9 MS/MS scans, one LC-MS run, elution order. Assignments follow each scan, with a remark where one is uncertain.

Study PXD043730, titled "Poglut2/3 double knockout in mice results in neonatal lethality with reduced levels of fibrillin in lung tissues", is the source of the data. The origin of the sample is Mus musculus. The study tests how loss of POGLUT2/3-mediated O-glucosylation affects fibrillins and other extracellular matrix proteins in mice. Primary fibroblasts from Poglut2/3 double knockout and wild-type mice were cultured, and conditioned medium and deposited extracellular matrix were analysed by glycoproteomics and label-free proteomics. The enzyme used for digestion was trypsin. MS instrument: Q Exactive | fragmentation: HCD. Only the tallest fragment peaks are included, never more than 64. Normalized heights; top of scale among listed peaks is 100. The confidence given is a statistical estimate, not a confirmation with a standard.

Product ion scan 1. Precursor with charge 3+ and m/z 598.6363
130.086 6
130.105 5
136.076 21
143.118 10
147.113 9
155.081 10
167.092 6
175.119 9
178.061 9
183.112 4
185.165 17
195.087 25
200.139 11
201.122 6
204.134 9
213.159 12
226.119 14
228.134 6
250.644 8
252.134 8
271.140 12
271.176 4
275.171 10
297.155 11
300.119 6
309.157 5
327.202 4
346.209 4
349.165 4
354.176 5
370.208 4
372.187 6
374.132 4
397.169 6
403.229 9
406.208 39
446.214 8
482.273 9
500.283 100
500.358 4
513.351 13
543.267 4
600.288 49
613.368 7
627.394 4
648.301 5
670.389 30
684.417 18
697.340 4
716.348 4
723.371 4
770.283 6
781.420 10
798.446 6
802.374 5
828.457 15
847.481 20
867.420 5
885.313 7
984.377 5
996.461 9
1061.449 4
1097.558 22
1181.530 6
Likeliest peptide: unknown

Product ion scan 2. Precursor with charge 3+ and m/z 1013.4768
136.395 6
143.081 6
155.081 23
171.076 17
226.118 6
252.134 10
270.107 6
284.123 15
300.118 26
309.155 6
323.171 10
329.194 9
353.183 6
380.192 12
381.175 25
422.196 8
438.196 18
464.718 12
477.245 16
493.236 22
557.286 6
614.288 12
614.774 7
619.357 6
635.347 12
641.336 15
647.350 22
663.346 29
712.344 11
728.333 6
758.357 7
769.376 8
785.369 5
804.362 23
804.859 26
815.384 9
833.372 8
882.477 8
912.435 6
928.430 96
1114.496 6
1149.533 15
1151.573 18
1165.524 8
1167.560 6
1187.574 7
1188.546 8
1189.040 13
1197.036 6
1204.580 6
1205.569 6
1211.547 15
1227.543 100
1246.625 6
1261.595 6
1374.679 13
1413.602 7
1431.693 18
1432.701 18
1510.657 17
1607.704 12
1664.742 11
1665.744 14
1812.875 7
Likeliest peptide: GLP[Oxidation]GPPGAPGPQGFQGPPGEP[Oxidation]GEP[Oxidation]GGSGPMGPR (long shot, 30%); or GLPGPP[Oxidation]GAPGPQGFQGPPGEP[Oxidation]GEP[Oxidation]GGSGPMGPR (long shot, 5%)
The doubt is over which residue is modified.
Peaks accounted for for the first candidate: 143.081 -> internal P[Oxidation]G-CO, 155.081 -> internal GP, 171.076 -> internal P[Oxidation]G, 226.118 -> internal PQ, 252.134 -> internal GPP, 284.123 -> internal PGE, 300.118 -> internal GEP[Oxidation], 309.155 -> internal GPPG, 323.171 -> b4-H2O, 329.194 -> y3, 380.192 -> internal PGPQ, 381.175 -> internal PPGE, 464.718 -> y10++, 477.245 -> internal PPGAPG, 557.286 -> y5, 635.347 -> a8, 663.346 -> b8, 758.357 -> y8, 804.362 -> y17++, 804.859 -> y17++ isotope, 815.384 -> y9, 928.430 -> y10, 1114.496 -> y12, 1188.546 -> y25++, 1189.040 -> y25++ isotope, 1227.543 -> y13, 1246.625 -> b14, 1374.679 -> b15, 1413.602 -> y15, 1431.693 -> b16, 1432.701 -> b16 isotope, 1510.657 -> y16, 1607.704 -> y17, 1664.742 -> y18, 1665.744 -> y18 isotope

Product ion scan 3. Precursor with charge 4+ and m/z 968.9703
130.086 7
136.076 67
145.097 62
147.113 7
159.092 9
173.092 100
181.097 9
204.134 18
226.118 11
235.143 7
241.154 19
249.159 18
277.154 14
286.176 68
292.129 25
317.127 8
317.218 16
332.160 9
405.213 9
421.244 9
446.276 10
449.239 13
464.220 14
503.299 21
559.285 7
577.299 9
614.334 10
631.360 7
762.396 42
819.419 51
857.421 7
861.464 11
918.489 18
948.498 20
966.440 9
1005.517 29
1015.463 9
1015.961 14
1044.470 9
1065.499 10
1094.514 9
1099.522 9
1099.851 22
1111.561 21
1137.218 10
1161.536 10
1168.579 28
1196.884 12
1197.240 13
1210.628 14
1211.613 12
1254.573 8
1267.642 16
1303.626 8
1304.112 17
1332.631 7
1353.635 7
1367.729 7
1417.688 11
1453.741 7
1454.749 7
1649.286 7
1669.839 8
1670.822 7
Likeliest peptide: no peptide assigned

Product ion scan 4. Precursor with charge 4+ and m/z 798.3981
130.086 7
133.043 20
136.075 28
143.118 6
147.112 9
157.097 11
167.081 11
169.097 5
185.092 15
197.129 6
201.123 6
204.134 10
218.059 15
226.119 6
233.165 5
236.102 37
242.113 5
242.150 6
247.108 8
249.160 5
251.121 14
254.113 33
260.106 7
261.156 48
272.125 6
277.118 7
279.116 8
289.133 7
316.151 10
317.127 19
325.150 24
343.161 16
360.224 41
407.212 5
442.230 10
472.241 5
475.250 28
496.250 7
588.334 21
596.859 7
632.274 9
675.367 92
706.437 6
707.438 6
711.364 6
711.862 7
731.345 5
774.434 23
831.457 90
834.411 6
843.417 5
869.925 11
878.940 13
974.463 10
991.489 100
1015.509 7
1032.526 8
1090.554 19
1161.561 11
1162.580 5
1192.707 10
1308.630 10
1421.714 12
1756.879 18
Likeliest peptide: MFKGPDKDIEFIYTAPSSAVC[Carbamidomethyl]GVSLDVGGK with an M+2 precursor (near certain, 99%)
Share of listed intensity explained: 82% | Bonds covered: 19 of 29 | Order taken from the database: M1-F2, G4-I9, Y13-T14, P16-A19
Peaks accounted for: 130.086 -> y1-NH3, 133.043 -> Imm-C(cam), 136.075 -> Imm-Y, 147.112 -> y1, 157.097 -> internal GV, 167.081 -> internal PS-H2O, 169.097 -> internal AP, 185.092 -> internal PS, 201.123 -> internal SL, 204.134 -> y2, 218.059 -> internal C[Carbamidomethyl]G, 251.121 -> a2, 254.113 -> internal PSS-H2O, 260.106 -> internal VC[Carbamidomethyl], 261.156 -> y3, 272.125 -> internal PSS, 277.118 -> internal EF, 279.116 -> b2, 316.151 -> internal SLD, 317.127 -> internal VC[Carbamidomethyl]G, 343.161 -> internal APSS, 360.224 -> y4, 407.212 -> b3, 442.230 -> internal PSSAV, 472.241 -> internal DKDI, 475.250 -> y5, 496.250 -> y10++, 588.334 -> y6, 675.367 -> y7, 711.364 -> b12++, 711.862 -> b12++ isotope, 774.434 -> y8, 831.457 -> y9, 834.411 -> b14-H2O++, 843.417 -> b14++, 869.925 -> b15-H2O++, 878.940 -> b15++, 974.463 -> y10-NH3, 991.489 -> y10, 1032.526 -> b9, 1090.554 -> y11, 1161.561 -> b10, 1308.630 -> b11, 1421.714 -> b12

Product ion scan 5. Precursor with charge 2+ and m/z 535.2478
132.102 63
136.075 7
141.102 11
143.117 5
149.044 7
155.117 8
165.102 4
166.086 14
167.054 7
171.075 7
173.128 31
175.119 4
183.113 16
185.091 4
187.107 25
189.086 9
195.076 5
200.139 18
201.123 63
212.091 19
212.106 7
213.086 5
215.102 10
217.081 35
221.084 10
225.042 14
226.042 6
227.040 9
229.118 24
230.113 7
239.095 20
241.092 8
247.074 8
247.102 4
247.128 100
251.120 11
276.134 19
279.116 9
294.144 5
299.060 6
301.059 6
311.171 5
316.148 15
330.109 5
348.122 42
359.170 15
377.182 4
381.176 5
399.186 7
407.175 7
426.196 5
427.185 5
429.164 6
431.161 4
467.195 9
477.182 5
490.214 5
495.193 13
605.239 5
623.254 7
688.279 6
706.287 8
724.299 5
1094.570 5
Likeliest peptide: TDMFQTVDL (near certain, 99%)
Error: +1.2 ppm | Share of listed intensity explained: 44% | Bonds covered: 7 of 8 | Order taken from the database: T1-D2
Peaks accounted for: 132.102 -> y1, 189.086 -> a2, 217.081 -> b2, 229.118 -> y2-H2O, 247.128 -> y2, 316.148 -> internal TVD, 330.109 -> b3-H2O, 348.122 -> b3, 359.170 -> internal FQT-H2O, 377.182 -> internal FQT, 407.175 -> internal MFQ, 467.195 -> a4, 477.182 -> b4-H2O, 495.193 -> b4, 605.239 -> b5-H2O, 623.254 -> b5, 706.287 -> b6-H2O, 724.299 -> b6

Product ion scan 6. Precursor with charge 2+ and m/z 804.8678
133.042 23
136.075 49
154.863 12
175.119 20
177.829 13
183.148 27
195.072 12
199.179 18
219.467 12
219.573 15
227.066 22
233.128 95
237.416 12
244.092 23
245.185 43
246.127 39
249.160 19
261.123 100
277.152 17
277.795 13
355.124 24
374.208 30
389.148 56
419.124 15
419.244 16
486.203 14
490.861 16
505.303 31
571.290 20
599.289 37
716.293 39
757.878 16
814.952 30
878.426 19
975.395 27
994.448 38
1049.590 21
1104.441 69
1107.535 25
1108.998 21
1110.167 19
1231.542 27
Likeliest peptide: C[Carbamidomethyl]IDPISC[Carbamidomethyl]EEPYLL (near certain, 99%)
Error: -0.1 ppm | Share of listed intensity explained: 41% | Bonds covered: 6 of 12 | Order taken from the database: C1-D3, S6-E8, P10-Y11
Peaks accounted for: 133.042 -> a1, 136.075 -> Imm-Y, 245.185 -> y2, 246.127 -> a2, 374.208 -> internal PYL, 389.148 -> b3, 419.124 -> internal C[Carbamidomethyl]EE, 486.203 -> b4, 505.303 -> y4, 571.290 -> a5, 599.289 -> b5, 716.293 -> internal PISC[Carbamidomethyl]EE, 975.395 -> b8, 1104.441 -> b9

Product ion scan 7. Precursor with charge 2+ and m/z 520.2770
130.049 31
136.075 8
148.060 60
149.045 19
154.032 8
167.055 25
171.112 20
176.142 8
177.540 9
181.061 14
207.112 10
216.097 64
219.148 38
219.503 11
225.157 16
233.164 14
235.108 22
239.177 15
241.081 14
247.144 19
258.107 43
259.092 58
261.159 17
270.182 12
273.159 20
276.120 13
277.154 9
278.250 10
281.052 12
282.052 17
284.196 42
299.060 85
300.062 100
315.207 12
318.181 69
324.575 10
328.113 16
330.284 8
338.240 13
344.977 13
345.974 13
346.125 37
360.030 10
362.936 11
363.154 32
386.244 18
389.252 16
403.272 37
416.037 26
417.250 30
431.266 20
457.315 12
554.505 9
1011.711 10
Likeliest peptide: LGLFVFSQE (near certain, 99%)
Error: +0.8 ppm | Share of listed intensity explained: 38% | Bonds covered: 6 of 8 | Order taken from the database: L1-G2, V5-F6
Peaks accounted for: 130.049 -> y1-H2O, 148.060 -> y1, 171.112 -> b2, 258.107 -> y2-H2O, 259.092 -> y2-NH3, 276.120 -> y2, 284.196 -> b3, 318.181 -> internal GLF, 346.125 -> y3-NH3, 363.154 -> y3, 403.272 -> a4, 417.250 -> internal GLFV, 431.266 -> b4

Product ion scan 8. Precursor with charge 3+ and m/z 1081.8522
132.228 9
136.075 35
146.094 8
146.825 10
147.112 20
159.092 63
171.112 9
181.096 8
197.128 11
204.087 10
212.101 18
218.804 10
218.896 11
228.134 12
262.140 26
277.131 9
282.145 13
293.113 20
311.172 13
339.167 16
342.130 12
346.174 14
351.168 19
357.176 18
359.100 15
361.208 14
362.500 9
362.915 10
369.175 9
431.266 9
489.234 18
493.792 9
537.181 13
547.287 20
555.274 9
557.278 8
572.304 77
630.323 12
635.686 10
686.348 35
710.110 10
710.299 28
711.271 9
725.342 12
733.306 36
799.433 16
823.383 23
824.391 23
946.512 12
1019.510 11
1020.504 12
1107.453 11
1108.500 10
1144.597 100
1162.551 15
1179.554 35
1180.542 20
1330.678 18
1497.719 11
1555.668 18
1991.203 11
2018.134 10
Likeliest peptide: EVQPPSSPEDIPVYEEDWPTFLNPNVDK with an M+2 precursor (very likely, 90%)
Share of listed intensity explained: 61% | Bonds covered: 11 of 27 | Order taken from the database: E1-Q3, P4-S7, P8-I11, P12-D17, P19-F21, P24-N25
Peaks accounted for: 136.075 -> Imm-Y, 147.112 -> y1, 159.092 -> Imm-W, 197.128 -> internal PV, 212.101 -> internal NP, 228.134 -> internal VQ, 262.140 -> y2, 282.145 -> internal PPS, 293.113 -> internal YE, 311.172 -> internal PNV, 339.167 -> b3-H2O, 342.130 -> internal PED, 346.174 -> internal PTF, 357.176 -> b3, 361.208 -> y3, 369.175 -> internal PPSS, 489.234 -> internal PVYE, 537.181 -> internal YEED, 555.274 -> y5-NH3, 572.304 -> y5, 686.348 -> y6, 725.342 -> b7, 733.306 -> internal PVYEED, 799.433 -> y7, 1144.597 -> y10, 1179.554 -> b11, 1330.678 -> y11

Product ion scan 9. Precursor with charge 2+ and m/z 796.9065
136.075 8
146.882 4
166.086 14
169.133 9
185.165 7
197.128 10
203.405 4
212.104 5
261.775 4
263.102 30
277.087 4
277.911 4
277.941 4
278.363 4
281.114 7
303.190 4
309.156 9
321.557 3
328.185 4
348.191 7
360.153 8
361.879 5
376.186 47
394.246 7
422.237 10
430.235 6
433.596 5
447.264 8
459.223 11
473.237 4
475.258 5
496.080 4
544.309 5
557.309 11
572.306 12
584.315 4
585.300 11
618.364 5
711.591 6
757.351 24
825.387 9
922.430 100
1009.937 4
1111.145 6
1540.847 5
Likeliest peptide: FDLVPVPPNLYGDF (near certain, 99%)
Error: +3.9 ppm | Share of listed intensity explained: 66% | Bonds covered: 8 of 13 | Order taken from the database: F1-D2, P8-G12
Peaks accounted for: 136.075 -> Imm-Y, 166.086 -> y1, 169.133 -> internal VP-CO, 197.128 -> internal VP, 212.104 -> internal PN, 263.102 -> b2, 281.114 -> y2, 309.156 -> internal PPN, 328.185 -> internal DLV, 348.191 -> a3, 376.186 -> b3, 422.237 -> internal PPNL, 475.258 -> b4, 544.309 -> a5, 572.306 -> b5, 585.300 -> internal PPNLY, 618.364 -> internal PVPPNL, 825.387 -> y7, 922.430 -> y8